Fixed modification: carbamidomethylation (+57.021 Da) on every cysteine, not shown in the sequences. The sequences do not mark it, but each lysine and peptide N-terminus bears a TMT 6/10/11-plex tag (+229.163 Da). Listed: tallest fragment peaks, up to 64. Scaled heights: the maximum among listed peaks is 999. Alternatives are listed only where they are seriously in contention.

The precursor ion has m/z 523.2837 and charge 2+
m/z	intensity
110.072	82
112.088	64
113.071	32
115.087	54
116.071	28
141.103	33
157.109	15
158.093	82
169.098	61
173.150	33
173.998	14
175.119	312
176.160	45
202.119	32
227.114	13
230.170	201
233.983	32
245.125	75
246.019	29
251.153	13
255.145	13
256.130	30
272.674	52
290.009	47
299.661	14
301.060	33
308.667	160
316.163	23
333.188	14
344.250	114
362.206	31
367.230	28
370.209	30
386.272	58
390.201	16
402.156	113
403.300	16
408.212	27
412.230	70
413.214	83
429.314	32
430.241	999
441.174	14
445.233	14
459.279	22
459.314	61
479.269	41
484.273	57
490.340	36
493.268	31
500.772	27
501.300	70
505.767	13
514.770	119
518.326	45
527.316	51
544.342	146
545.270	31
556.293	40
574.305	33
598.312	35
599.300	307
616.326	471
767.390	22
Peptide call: RDDPASR (prob. 0.99)
Modified residues: only the fixed ones
Error: +1.3 ppm
Intensity explained: 65%
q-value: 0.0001
Marked peaks: y1 175.119, y3 333.188, y4 430.241, y5 545.270, b1 386.272, b2 501.300, b3 616.326, y1-H2O 157.109, y1-NH3 158.093, y2-NH3 245.125, y3-NH3 316.163, y4-H2O 412.230, y4-NH3 413.214, b2-NH3 484.273, b3-H2O 598.312, b3-NH3 599.300, b5-NH3 767.390, parent-NH3++ 514.770, int. PA-CO 141.103, int. PA 169.098, int. PAS 256.130, Imm-R-NH3 112.088, intact tag 230.170

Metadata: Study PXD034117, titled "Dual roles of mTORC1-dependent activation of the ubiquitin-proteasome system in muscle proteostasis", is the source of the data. Species: Mus musculus. Sample details: material: skeletal muscle. The digesting enzyme was trypsin. The measurements were made on Q Exactive HF.